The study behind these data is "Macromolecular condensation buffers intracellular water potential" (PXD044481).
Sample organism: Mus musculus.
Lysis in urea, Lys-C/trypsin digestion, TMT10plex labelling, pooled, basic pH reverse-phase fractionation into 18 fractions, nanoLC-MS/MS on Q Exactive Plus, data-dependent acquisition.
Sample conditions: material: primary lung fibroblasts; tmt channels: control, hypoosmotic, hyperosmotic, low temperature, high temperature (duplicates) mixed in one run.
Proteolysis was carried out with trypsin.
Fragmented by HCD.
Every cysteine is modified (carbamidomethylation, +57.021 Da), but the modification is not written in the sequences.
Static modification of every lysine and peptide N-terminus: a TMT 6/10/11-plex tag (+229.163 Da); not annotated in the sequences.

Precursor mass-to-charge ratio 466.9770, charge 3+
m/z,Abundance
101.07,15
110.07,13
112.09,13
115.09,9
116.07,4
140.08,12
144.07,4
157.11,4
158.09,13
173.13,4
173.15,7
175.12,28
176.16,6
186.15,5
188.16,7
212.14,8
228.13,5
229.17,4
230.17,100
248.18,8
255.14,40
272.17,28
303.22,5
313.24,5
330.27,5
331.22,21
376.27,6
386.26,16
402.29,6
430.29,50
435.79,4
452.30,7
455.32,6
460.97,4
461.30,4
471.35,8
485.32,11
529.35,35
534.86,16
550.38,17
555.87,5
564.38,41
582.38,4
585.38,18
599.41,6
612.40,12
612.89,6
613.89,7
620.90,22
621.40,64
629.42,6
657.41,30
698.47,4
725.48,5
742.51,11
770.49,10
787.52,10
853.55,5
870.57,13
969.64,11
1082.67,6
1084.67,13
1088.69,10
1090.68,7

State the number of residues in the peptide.
The peptide is 8 residues long.

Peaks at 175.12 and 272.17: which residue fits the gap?
The gap equals 97.05 and corresponds to proline (P), which has a residue mass of 97.05.

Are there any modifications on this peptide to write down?
No modifications to list.

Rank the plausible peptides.
TVVQLKPR
Confidence: 99%

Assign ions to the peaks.
101.07,imm. Q
112.09,imm. R-NH3
157.11,y1-H2O
158.09,y1-NH3
175.12,y1
228.13,int. VQ
230.17,intact tag
255.14,y2-NH3
272.17,y2
303.22,a1
331.22,b1
402.29,a2
430.29,b2
435.79,y5^2
455.32,int. KP
460.97,parent-H2O^3
461.30,parent-NH3^3
471.35,int. LK
485.32,y6^2
529.35,b3
534.86,y7^2
555.87,b6-NH3^2
564.38,b6^2
599.41,int. QLK
612.40,y3-NH3
629.42,y3
657.41,b4
698.47,int. VQLK
725.48,y4-NH3
742.51,y4
770.49,b5
853.55,y5-NH3
870.57,y5
969.64,y6

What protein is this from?
Dystonin (Dst, Q91ZU6), residues 872 to 879.

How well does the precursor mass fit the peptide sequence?
The calculated m/z equals 466.9781; accordingly, the error equals -2.3 ppm.